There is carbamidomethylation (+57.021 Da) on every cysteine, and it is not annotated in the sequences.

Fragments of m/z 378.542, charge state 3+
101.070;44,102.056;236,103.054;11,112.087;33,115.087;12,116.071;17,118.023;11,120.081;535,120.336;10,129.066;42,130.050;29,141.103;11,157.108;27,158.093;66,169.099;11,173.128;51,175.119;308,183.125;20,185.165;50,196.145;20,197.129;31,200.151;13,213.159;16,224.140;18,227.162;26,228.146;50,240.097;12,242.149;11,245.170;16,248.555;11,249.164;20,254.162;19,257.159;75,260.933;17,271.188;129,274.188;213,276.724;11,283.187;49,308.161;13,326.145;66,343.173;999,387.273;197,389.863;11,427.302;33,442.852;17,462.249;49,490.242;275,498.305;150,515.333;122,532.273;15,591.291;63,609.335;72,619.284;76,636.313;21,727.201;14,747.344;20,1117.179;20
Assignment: RADFEQIVR, probability 0.99
Modifications: none
Monoisotopic mass: 1132.5989 Da
Matched intensity: 81%
Bonds covered: 7 of 8
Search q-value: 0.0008
Protein match: Extracellular solute-binding protein (HMPREF9195_01649, A0AA87TEN7)
Precursor neutral mass: 1132.604 Da
Ion assignments: y(1) (175.12); y(2) (274.19); y(3) (387.27); y(4) (515.33); b(2) (228.15); b(3) (343.17); b(4) (490.24); b(5) (619.28); b(6) (747.34); y(1)-H2O (157.11); y(1)-NH3 (158.09); y(2)-NH3 (257.16); y(4)-NH3 (498.31); b(3)-NH3 (326.15); a(2) (200.15); a(4) (462.25); a(5) (591.29); internal IV-CO (185.17); internal IV (213.16); internal QI (242.15); immonium E (102.06); immonium R-NH3 (112.09); immonium F (120.08)

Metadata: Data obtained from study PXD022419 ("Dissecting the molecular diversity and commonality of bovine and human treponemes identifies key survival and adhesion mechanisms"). The proteins had been digested by trypsin. Instrument used: Q Exactive.